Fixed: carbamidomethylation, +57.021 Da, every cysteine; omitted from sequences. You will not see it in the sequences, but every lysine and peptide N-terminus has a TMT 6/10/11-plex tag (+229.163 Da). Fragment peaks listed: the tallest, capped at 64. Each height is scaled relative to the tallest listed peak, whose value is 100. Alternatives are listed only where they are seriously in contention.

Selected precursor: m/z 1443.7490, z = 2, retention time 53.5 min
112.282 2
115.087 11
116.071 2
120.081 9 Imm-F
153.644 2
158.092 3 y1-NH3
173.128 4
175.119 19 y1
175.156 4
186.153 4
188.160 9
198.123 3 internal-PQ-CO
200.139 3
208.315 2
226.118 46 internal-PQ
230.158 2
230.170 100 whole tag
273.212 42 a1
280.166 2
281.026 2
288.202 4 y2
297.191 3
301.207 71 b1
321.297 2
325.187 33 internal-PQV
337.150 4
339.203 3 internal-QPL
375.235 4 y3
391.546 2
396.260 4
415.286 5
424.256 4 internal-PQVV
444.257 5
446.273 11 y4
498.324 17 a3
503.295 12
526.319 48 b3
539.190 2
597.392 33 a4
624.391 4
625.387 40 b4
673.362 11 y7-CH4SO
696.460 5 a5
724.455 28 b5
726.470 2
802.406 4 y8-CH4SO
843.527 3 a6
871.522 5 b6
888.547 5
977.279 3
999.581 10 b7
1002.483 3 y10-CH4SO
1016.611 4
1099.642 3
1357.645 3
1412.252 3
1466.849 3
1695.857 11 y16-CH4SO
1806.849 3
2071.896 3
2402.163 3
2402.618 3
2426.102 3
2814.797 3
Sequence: APQVVFQQPLQNLQAEEGSM(+15.99)ASLR
Match confidence: 0.90
Modified residues: oxidation on M20
Elemental formula: C122[13C]4H205N34[15N]O40S
Theoretical neutral mass: 2885.4908 Da
Intensity explained: 81%
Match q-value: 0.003
Species: Mus musculus
Observed mass: 2885.483 Da
Stretches of unproven order: P2-Q3, Q8-M20

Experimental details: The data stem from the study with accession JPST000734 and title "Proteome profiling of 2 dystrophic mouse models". Derived from Mus musculus. Sample conditions: strain: C57BL/6 background; material: tibialis anterior muscle; health: mixed: healthy and Duchenne muscular dystrophy models; multiplexed genotypes: wild type, mdx, mdx52 (3 mice each); fraction: IEF fraction 59. Digestion enzyme: trypsin. The spectra come from Q Exactive, and fragmentation was by HCD.